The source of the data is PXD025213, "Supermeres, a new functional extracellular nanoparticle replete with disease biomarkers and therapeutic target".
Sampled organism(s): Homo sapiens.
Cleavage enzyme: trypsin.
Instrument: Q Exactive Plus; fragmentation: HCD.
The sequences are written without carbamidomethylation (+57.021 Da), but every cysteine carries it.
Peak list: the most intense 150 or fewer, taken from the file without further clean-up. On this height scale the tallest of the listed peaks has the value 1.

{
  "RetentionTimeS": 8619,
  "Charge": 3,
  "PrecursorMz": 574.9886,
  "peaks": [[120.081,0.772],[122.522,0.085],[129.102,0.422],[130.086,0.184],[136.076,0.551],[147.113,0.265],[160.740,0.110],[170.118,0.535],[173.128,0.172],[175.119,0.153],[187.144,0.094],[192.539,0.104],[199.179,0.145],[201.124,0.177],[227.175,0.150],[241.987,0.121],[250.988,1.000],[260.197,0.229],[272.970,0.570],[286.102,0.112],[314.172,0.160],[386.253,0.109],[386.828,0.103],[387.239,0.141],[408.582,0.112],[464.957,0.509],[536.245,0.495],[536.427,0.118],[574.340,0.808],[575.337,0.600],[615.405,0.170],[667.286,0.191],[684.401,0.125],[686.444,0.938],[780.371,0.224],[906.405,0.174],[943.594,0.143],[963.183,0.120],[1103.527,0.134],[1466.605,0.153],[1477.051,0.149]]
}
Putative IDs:
* [+42.0106]-DGALHMIGSLAEILLK [70%]
Neutral mass: 1721.944 Da
Peak assignments:
686.444: y6
536.245: b5
129.102: y1-H2O
147.113: y1
260.197: y2
780.371: b7
667.286: b6
130.086: y1-NH3
906.405: b9-H2O
615.405: y5
314.172: internal-LAE
286.102: b3
187.144: y3(2+)